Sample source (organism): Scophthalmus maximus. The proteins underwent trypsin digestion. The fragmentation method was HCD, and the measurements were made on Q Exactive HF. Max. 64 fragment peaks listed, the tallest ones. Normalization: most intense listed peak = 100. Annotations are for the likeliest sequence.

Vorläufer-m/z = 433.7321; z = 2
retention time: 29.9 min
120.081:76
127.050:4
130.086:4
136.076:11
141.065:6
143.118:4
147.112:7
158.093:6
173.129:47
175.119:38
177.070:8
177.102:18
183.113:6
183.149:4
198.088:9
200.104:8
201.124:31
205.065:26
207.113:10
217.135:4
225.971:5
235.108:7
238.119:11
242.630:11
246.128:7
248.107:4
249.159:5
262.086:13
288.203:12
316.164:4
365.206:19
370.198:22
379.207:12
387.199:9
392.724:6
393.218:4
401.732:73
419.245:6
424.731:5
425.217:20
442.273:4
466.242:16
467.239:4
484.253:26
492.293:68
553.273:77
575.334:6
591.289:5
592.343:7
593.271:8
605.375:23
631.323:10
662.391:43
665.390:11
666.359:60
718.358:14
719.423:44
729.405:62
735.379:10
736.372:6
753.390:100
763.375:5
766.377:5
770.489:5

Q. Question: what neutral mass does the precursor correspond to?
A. It comes to 865.450 Da, via (m/z − 1.00728) × 2.

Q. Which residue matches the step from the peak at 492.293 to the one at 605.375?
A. A gap of 113.082 fits leucine or isoleucine (L/I), residue mass 113.084.

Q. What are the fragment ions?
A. 120.081 [imm. F]; 401.732 [prec-CH4SO++]; 492.293 [y4+]; 719.423 [y7+]; 662.391 [y6+]; 175.119 [y1+]; 205.065 [b2+]; 605.375 [y5+]; 425.217 [prec-NH3++]; 262.086 [b3+]; 288.203 [y2+]; 198.088 [b3-CH4SO+]; 177.070 [a2+]; 141.065 [b2-CH4SO+]; 158.093 [y1-NH3+]; 424.731 [prec-H2O++]

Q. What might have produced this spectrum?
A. M[Oxidation]GGLGFIR - 0.99

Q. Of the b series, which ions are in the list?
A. b2 and b3.

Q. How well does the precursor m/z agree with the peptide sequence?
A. Compared with the calculated m/z (433.7313), the error amounts to +1.9 ppm.